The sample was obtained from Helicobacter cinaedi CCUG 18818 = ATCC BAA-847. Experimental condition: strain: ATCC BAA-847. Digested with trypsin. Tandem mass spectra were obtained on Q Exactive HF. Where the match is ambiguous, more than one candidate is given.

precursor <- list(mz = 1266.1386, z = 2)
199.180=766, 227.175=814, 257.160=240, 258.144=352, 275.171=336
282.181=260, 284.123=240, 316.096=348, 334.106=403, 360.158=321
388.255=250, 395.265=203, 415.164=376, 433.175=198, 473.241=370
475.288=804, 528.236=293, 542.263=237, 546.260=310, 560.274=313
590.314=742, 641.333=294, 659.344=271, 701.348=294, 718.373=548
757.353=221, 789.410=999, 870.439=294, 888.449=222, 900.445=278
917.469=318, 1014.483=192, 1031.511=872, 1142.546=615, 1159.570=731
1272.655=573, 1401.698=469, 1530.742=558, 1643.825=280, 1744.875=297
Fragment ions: 199.18 is a2, 227.18 is b2, 257.16 is y2-H2O, 258.14 is y2-NH3, 275.17 is y2, 316.10 is MDS-H2O internal, 334.11 is MDS internal, 360.16 is IMD internal, 388.26 is y3, 433.18 is MDSV internal, 473.24 is b4, 475.29 is y4, 542.26 is b5-H2O, 560.27 is b5, 590.31 is y5, 641.33 is b6-H2O, 659.34 is b6, 701.35 is y12^2+, 718.37 is y6, 757.35 is y13-NH3^2+, 789.41 is y7, 870.44 is b8-H2O, 888.45 is b8, 900.45 is y8-NH3, 917.47 is y8, 1014.48 is y9-NH3, 1031.51 is y9, 1142.55 is y10-NH3, 1159.57 is y10, 1272.66 is y11, 1401.70 is y12, 1530.74 is y13, 1643.83 is y14, 1744.88 is y15
Assignment: LIMDSVQTLEEIQNQAQDSLQK (high, 99%)
Theoretical neutral mass: 2530.2585 Da; Mass error: +1.6 ppm; Backbone bonds with an ion: 18 of 21; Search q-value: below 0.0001; Source protein: Methyl-accepting chemotaxis protein (HCBAA847_0051, A0AAI8MKM9)